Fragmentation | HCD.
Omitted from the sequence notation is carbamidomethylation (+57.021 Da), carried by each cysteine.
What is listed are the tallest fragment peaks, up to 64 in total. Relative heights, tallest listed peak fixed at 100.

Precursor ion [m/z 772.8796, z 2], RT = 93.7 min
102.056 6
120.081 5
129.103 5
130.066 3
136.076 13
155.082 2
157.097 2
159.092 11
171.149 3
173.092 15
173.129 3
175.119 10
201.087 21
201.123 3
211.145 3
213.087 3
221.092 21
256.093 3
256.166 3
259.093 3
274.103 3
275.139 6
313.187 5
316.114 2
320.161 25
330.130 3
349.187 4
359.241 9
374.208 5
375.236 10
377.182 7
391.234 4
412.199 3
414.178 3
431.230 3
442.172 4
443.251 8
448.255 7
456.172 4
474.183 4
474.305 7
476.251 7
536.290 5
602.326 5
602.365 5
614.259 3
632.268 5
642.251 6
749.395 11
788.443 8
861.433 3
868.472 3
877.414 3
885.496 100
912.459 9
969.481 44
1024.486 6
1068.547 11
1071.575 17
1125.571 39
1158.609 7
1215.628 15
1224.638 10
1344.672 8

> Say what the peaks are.
175.119 y1, 375.236 y3, 474.305 y4, 602.365 y5, 788.443 y6, 885.496 y7, 443.251 y7^2, 1071.575 y8, 536.290 y8^2, 1158.609 y9, 1215.628 y10, 1344.672 y11, 201.087 b2, 330.130 b3, 474.183 b5, 868.472 y7-NH3, 456.172 b5-H2O, 642.251 b6-H2O, 173.092 a2, 173.129 int. SL-CO, 201.123 int. SL, 256.093 int. EGS-H2O, 259.093 int. EE, 274.103 int. EGS, 316.114 int. EEG, 412.199 int. PWQ, 102.056 immonium E, 159.092 immonium W

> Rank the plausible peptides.
AEEGSWPWQVSLR
Certainty: 99%

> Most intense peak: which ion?
The peak at m/z 885.496 is y7: the last 7 residues (PWQVSLR), charge 1+.

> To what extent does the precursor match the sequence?
Calculated m/z 772.8782 implies an error of +1.8 ppm.